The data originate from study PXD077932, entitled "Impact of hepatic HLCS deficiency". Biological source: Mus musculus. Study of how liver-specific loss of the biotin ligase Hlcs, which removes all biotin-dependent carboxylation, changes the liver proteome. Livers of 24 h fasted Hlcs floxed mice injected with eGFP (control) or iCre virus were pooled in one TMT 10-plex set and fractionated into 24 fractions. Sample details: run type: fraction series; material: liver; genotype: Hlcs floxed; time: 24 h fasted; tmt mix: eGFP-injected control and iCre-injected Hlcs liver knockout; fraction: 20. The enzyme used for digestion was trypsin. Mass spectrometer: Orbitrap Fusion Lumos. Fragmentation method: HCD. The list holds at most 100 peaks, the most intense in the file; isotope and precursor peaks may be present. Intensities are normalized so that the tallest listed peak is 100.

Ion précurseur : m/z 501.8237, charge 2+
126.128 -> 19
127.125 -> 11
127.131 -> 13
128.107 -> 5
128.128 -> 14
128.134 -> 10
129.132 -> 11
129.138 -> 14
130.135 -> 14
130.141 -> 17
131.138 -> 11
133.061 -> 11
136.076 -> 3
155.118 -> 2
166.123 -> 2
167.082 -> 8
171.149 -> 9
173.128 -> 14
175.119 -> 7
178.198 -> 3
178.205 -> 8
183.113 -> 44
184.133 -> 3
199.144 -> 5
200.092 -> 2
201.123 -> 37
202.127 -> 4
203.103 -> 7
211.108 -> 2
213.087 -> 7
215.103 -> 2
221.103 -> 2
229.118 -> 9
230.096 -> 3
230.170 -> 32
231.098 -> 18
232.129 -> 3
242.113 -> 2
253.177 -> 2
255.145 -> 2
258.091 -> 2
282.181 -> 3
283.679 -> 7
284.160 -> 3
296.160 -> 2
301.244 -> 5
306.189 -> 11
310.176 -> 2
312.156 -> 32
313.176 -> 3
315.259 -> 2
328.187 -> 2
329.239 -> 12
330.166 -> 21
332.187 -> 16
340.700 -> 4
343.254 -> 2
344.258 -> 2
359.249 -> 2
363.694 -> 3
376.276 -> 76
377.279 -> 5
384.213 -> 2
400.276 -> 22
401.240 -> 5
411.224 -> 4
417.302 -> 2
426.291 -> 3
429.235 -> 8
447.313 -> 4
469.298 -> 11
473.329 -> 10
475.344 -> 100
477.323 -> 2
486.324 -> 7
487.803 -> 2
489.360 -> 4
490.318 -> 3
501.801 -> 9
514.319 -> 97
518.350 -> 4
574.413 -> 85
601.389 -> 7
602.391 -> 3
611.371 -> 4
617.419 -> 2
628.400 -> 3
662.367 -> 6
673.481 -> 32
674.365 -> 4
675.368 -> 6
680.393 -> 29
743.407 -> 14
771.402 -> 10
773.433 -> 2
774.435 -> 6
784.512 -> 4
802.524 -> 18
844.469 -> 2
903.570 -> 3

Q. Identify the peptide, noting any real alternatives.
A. {"VTEVVVK(tmt)": "99%"}

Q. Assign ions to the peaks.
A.
- y2, 475.344
- y3, 574.413
- y1, 376.276
- b2-H2O, 183.113
- b2, 201.123
- b3-H2O, 312.156
- y4, 673.481
- tag ion, 230.170
- b3, 330.166
- tag reporter, 126.128
- internal-TE, 231.098
- y5, 802.524
- tag reporter, 130.141
- a2, 173.128
- tag reporter, 128.128
- tag reporter, 130.135
- tag reporter, 129.138
- tag reporter, 127.131
- tag reporter, 131.138
- tag reporter, 129.132
- tag reporter, 127.125
- tag reporter, 128.134
- internal-VV-CO, 171.149
- internal-EV, 229.118
- b4, 429.235
- internal-TE-H2O, 213.087
- internal-TE-CO, 203.103
- internal-VV, 199.144
- a4, 401.240
- y1 M+1, 377.279
- y5-H2O, 784.512
- b4-H2O, 411.224
- b2 M+1, 202.127
- y6, 903.570
- internal-EV-H2O, 211.108
- internal-EVV, 328.187
- internal-EVV-H2O, 310.176
- y1-NH3, 359.249